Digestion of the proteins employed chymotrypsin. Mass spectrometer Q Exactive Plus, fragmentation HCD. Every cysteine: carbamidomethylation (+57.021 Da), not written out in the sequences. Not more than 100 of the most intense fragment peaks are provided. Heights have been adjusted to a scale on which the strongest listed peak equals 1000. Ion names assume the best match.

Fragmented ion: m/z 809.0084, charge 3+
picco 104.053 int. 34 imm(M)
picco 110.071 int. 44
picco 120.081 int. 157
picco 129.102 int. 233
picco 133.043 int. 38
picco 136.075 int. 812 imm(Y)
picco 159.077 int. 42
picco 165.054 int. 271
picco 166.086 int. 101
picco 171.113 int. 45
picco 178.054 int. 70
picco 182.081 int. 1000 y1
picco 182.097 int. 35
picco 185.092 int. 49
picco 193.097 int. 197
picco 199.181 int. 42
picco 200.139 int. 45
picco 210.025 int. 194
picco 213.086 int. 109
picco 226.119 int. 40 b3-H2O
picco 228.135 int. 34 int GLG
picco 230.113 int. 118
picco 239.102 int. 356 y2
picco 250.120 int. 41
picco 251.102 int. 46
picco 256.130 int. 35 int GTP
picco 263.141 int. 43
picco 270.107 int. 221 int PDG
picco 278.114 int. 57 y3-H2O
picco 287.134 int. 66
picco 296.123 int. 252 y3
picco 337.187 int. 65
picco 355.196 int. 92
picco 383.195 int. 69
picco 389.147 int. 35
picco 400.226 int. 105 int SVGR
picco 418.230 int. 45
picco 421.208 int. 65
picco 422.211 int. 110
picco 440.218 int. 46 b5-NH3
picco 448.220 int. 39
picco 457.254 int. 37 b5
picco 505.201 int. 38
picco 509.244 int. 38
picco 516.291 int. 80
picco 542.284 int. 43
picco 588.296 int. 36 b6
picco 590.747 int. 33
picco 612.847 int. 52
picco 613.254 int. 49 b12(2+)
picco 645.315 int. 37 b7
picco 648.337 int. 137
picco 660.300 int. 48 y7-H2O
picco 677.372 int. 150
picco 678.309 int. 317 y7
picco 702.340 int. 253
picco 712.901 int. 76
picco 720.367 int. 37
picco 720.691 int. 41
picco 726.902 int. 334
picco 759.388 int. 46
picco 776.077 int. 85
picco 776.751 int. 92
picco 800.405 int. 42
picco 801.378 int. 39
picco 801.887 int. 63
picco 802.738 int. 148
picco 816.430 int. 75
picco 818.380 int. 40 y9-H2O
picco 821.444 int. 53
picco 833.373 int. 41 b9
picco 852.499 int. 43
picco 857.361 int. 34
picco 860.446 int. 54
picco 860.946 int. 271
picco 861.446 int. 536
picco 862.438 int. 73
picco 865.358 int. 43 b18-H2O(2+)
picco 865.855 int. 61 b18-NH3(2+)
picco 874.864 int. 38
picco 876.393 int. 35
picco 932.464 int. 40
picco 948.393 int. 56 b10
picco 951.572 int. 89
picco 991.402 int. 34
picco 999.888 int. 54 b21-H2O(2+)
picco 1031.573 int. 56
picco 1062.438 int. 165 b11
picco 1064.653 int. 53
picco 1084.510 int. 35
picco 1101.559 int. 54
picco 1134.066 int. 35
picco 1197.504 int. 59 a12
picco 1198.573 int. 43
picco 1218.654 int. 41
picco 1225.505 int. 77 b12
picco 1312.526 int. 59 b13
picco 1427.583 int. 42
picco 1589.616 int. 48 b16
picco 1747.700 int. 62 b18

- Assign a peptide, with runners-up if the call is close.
  GSVGRMGMGN(deam)NYSGGYGTPDGLGGY
Reliability: 0.90
Not ruled out: GSVGRMGMGNN(deam)YSGGYGTPDGLGGY (0.10)

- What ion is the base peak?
  m/z: 182.081 | Ion: y1 | Description: the last residue (Y), charge 1+